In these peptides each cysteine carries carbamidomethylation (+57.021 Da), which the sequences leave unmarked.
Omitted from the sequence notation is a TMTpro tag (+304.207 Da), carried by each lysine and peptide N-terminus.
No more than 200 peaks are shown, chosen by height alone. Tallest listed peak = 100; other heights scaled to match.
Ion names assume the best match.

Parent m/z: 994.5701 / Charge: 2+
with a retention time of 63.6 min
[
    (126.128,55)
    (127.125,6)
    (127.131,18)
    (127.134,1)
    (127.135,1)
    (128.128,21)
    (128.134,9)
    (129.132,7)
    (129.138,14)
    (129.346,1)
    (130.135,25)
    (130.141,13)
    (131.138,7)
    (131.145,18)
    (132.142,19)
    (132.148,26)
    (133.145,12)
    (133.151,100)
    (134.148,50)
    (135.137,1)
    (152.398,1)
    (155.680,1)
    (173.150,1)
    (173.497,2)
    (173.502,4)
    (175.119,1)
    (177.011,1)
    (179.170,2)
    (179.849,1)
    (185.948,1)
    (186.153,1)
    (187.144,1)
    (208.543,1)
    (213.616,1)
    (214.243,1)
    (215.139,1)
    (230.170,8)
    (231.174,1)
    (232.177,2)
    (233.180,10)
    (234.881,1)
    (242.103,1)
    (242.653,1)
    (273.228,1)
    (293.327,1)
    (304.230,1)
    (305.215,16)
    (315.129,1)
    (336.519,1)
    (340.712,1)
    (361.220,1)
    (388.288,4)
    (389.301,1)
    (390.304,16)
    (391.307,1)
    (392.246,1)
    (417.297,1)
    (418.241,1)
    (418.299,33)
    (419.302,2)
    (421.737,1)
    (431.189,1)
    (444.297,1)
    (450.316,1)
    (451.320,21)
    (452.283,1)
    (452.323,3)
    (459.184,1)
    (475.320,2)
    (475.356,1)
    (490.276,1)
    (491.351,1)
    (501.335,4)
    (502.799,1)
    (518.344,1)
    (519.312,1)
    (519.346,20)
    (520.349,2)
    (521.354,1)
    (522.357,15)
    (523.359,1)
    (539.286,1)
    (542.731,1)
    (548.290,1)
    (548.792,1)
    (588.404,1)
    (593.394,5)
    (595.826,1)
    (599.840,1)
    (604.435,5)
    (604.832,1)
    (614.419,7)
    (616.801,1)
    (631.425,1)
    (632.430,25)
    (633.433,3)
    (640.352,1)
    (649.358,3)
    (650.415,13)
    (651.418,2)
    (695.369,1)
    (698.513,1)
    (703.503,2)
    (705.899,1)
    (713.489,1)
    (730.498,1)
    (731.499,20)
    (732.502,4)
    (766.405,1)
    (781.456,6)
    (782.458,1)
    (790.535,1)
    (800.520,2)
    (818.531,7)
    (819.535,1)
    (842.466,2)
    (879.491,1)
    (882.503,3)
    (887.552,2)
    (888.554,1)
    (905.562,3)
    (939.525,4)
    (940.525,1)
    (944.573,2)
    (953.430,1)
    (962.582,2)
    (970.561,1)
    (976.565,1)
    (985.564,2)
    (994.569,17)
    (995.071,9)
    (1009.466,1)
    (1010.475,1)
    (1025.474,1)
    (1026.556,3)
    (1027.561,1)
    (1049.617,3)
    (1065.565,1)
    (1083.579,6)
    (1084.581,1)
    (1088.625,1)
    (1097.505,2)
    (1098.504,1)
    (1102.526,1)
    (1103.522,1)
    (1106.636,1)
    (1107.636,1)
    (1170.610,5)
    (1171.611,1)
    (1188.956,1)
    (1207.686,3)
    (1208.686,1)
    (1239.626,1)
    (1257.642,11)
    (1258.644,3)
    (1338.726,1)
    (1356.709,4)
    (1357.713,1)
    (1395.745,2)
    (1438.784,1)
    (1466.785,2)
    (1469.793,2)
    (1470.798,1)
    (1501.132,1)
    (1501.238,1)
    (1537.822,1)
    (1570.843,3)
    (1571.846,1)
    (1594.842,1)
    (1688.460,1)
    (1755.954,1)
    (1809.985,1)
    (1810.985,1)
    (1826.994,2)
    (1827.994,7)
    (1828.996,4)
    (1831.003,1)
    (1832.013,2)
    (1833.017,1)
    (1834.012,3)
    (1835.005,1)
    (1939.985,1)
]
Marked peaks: 451.320: y1+ | 522.357: y2+ | 593.394: y3+ | 650.415: y4+ | 781.456: y5+ | 882.503: y6+ | 939.525: y7+ | 1026.556: y8+ | 1083.579: y9+ | 1170.610: y10+ | 1257.642: y11+ | 1356.709: y12+ | 1469.793: y13+ | 1570.843: y14+ | 418.299: b1+ | 519.346: b2+ | 632.430: b3+ | 731.499: b4+ | 818.531: b5+ | 905.562: b6+ | 962.582: b7+ | 1049.617: b8+ | 1106.636: b9+ | 1207.686: b10+ | 1338.726: b11+ | 1395.745: b12+ | 1466.785: b13+ | 1537.822: b14+ | 1065.565: y9-H2O+ | 1239.626: y11-H2O+ | 501.335: b2-H2O+ | 614.419: b3-H2O+ | 713.489: b4-H2O+ | 800.520: b5-H2O+ | 887.552: b6-H2O+ | 944.573: b7-H2O+ | 1088.625: b9-H2O+ | 390.304: a1+ | 491.351: a2+ | 604.435: a3+ | 703.503: a4+ | 790.535: a5+ | 1438.784: a13+ | 985.564: p-H2O++ | 994.569: p++ | 187.144: int. TL-CO | 215.139: int. TL | 305.215: cleaved tag | 126.128: reporter | 127.125: reporter | 127.131: reporter | 127.134: reporter | 127.135: reporter | 128.128: reporter | 128.134: reporter | 129.132: reporter | 129.138: reporter | 130.135: reporter | 130.141: reporter | 131.138: reporter | 131.145: reporter | 132.142: reporter | 132.148: reporter | 133.145: reporter | 133.151: reporter | 134.148: reporter | 391.307: a1+ iso1 | 419.302: b1+ iso1 | 452.323: y1+ iso1 | 520.349: b2+ iso1 | 521.354: b2+ iso2 | 523.359: y2+ iso1 | 633.433: b3+ iso1 | 651.418: y4+ iso1 | 732.502: b4+ iso1 | 782.458: y5+ iso1 | 819.535: b5+ iso1 | 888.554: b6-H2O+ iso1 | 940.525: y7+ iso1 | 995.071: p++ iso1 | 1027.561: y8+ iso1 | 1084.581: y9+ iso1 | 1107.636: b9+ iso1 | 1171.611: y10+ iso1 | 1208.686: b10+ iso1 | 1258.644: y11+ iso1 | 1357.713: y12+ iso1 | 1470.798: y13+ iso1 | 1571.846: y14+ iso1
ID: ITLVSSGSGTMGAAK
Match probability: 99%
Modified residues: only the fixed ones | Formula: C73[13C]14H152N18[15N]4O27S | Monoisotopic mass: 1987.1269 Da | Error: -0.6 ppm | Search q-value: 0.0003 | Measured neutral mass: 1987.126 Da | Residues whose order the peaks leave open: none

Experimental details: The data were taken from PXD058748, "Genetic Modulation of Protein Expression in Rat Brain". The sample derives from Rattus norvegicus. Conditions of this sample: material: whole brain. Proteolysis was carried out with trypsin. Instrument = Orbitrap Fusion; fragmentation = HCD.